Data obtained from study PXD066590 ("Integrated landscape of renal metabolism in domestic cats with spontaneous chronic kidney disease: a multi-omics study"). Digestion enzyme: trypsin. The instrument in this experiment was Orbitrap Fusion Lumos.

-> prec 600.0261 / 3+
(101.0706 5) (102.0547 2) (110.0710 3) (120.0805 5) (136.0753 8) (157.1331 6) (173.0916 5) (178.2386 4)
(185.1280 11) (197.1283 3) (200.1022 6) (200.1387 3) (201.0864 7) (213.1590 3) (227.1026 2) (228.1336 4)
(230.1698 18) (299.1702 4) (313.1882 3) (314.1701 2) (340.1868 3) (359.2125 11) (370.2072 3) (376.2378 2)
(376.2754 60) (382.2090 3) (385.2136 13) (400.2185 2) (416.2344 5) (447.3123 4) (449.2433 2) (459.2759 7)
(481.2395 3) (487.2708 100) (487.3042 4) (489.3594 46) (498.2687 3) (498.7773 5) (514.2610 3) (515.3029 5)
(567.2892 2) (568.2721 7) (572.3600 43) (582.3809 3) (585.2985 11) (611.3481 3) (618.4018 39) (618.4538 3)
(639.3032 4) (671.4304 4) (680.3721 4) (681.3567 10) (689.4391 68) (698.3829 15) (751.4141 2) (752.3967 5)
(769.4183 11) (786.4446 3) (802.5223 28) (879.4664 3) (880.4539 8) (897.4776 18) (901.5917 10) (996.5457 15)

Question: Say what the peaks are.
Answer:
- y1 +K[TMT6plex], 376.2754
- y2 +L, 489.3594
- y3 +E, 618.4018
- y4 +A, 689.4391
- y5 +L, 802.5223
- y6 +V, 901.5917
- b2 +LA, 185.1280
- b4 +SQ, 400.2185
- b6 +AN, 585.2985
- b7 +I, 698.3829
- b8 +A, 769.4183
- b9 +Q, 897.4776
- b10 +V, 996.5457
- y4-H2O, 671.4304
- b4-H2O, 382.2090
- b6-H2O, 567.2892
- b6-NH3, 568.2721
- b7-H2O, 680.3721
- b7-NH3, 681.3567
- b8-H2O, 751.4141
- b8-NH3, 752.3967
- b9-H2O, 879.4664
- b9-NH3, 880.4539
- a2, 157.1331
- int. AE-CO, 173.0916
- int. QA, 200.1022
- int. NI-CO, 200.1387
- int. AE, 201.0864
- int. VL, 213.1590
- int. NI, 228.1336
- int. ANI, 299.1702
- int. IAQ, 313.1882
- int. LAE, 314.1701
- int. ANIA, 370.2072
- immonium Q, 101.0706
- immonium E, 102.0547
- whole tag, 230.1698

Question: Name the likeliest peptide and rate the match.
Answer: LASQANIAQVLAELK[TMT6plex]
Reliability: 98%